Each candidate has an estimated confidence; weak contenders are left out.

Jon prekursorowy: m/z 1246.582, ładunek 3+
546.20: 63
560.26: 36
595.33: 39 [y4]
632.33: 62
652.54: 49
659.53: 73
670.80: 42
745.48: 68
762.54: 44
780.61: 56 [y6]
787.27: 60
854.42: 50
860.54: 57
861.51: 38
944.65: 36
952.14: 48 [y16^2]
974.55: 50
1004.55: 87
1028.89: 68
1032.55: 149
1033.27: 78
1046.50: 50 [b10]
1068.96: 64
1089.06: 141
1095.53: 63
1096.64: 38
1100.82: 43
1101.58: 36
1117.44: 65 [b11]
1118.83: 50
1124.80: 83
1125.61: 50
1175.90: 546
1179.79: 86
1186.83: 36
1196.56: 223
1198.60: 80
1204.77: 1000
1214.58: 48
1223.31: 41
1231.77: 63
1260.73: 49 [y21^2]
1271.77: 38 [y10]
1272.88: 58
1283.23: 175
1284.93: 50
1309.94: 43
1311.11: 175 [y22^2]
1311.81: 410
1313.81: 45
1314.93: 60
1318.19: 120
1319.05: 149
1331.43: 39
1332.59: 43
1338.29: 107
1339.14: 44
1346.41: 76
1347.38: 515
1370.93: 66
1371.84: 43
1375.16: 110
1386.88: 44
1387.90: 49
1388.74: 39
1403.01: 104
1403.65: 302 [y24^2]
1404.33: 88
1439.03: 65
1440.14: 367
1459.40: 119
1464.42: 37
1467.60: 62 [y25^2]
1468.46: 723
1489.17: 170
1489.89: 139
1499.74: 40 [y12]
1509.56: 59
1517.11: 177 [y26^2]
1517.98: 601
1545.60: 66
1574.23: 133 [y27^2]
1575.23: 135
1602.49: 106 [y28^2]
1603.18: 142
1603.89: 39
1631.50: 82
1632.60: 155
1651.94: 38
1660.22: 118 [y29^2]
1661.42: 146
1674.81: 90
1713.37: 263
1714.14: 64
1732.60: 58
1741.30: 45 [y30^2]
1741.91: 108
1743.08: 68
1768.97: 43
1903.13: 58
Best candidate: AGQYDGLVELATIC[+57.0215]ALC[+57.0215]NDSSLDFNETKGVYE[+57.0215]K
Confidence: unlikely
Not ruled out: AGQYDGLVELATIC[+57.0215]ALC[+57.0215]NDSSLDFNETK[+57.0215]GVYEK - unlikely; AGQYDGLVELATIC[+57.0215]ALC[+57.0215]NDSSLD[+57.0215]FNETKGVYEK - unlikely; AGQYDGLVELATIC[+57.0215]ALC[+57.0215]NDSSLDFNE[+57.0215]TKGVYEK - unlikely
The fragments leave the site open.
Observed mass: 3736.724 Da

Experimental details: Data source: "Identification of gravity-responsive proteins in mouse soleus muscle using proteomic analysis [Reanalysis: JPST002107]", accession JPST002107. Organism of origin: Mus musculus. Recorded for this sample: strain: C57BL/6J; material: soleus muscle; treatment: hypergravity. Proteins were digested with trypsin. Run on LTQ Orbitrap Elite. Fragment tolerance: 0.5 m/z.